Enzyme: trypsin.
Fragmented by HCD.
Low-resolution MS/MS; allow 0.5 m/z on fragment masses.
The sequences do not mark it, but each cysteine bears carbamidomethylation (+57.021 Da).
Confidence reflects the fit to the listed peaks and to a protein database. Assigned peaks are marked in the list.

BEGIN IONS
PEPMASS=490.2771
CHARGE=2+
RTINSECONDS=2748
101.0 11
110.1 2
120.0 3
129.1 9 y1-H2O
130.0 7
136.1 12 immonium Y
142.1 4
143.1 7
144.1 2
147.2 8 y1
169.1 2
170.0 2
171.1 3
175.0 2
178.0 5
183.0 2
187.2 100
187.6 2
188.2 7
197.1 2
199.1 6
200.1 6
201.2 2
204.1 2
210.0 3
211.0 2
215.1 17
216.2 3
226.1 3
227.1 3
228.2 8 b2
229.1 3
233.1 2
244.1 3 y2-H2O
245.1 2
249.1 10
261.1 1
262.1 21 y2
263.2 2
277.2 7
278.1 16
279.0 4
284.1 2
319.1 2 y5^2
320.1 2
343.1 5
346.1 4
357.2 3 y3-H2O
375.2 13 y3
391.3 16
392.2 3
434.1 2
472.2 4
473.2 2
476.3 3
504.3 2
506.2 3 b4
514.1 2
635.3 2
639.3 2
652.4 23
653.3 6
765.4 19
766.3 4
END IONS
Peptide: VKN(deam)YVIDK, fairly high, 95%
Modifications: deamidation on N3
Calculated monoisotopic mass: 978.5386 Da
Precursor error: +1.1 ppm
Explained intensity: 19%
Backbone bonds with an ion: 6 of 7
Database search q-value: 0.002